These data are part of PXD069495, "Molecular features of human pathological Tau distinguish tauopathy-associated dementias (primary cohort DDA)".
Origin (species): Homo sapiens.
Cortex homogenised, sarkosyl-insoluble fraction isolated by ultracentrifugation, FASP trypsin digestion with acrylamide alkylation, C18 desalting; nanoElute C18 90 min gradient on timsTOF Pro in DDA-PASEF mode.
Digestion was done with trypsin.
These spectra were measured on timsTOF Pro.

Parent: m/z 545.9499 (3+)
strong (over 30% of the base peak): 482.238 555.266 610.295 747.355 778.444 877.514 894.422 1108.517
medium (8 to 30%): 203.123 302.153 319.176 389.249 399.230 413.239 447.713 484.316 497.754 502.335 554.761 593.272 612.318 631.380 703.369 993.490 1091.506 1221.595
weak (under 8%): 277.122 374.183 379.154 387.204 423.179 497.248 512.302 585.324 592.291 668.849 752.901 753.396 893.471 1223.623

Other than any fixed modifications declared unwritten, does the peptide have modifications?
No, none to report.

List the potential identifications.
MVALIDVFHQYSGR
How sure: 0.99

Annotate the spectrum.
a2 203.123, b3 302.153, y3 319.176, y6^2+ 374.183, int(ALID) 413.239, y7^2+ 447.713, y4 482.238, y8^2+ 497.248, y9^2+ 554.761, y5-18 592.291, y5-17 593.272, y5 610.295, y12^2+ 703.369, y6 747.355, y13^2+ 752.901, y13^2+ iso1 753.396, y7 894.422, y8 993.490, y9-17 1091.506, y9 1108.517, y10 1221.595

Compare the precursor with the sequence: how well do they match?
Error in ppm: +2.4 (calculated m/z 545.9486).